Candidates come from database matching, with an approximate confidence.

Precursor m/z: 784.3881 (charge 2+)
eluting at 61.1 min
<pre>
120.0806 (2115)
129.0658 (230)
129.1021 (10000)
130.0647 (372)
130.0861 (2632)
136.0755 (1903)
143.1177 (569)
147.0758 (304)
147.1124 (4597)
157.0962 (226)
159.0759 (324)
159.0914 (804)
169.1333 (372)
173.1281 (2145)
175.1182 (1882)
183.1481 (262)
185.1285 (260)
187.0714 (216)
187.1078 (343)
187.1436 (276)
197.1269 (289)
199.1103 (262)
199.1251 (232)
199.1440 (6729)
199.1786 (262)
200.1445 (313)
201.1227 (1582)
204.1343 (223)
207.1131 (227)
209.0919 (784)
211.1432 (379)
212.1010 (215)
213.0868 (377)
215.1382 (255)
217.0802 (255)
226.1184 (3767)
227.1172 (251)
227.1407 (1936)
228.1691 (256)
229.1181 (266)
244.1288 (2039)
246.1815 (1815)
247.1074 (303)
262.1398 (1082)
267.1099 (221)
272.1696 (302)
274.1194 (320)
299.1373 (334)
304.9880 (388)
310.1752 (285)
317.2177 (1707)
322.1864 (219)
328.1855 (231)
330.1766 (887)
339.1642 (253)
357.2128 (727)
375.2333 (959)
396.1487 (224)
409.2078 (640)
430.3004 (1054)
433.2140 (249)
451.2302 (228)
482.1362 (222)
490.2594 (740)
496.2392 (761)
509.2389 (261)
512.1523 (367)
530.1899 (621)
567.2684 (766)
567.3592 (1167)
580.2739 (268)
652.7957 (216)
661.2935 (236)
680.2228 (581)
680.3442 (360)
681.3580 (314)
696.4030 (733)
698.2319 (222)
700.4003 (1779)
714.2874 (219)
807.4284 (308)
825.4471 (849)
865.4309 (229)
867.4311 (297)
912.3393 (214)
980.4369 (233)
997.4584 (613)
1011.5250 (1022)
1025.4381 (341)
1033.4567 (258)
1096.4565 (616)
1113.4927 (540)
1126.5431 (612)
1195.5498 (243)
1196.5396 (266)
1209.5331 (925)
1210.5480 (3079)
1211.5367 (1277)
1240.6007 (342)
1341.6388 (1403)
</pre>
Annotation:
129.1021,y1-H2O
199.1440,a2
147.1124,y1
130.0861,y1-NH3
227.1407,b2
246.1815,y2
317.2177,y3
1341.6388,y11
567.3592,y5
430.3004,y4
1011.5250,y8
825.4471,y7
159.0914,imm(W)
696.4030,y6
1126.5431,y9
1240.6007,y10
807.4284,y7-H2O
310.1752,b3-H2O
228.1691,y2-H2O
328.1855,b3
451.2302,internal EHLA
396.1487,internal EEH
322.1864,internal HLA
652.7957,b11-H2O^2
Peptide: (+26)-SLTNDWEEHLAVK
Match confidence: 85%
Other contenders: anything else 15%
Mods: an acetaldehyde adduct on the N-terminus
Monoisotopic mass: 1566.7678 Da
Error: -3.9 ppm
Matched intensity: 45%
From protein: Heat shock protein HSP 90-alpha (Hsp90aa1, P07901)
Organism: Mus musculus
Precursor neutral mass: 1566.762 Da

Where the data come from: Sample: Mus musculus. Conditions of this sample: material: male germ cells; time: round spermatids; fraction: fraction 1. Proteins were proteolysed with trypsin. Spectra were recorded on Q Exactive HF using HCD fragmentation.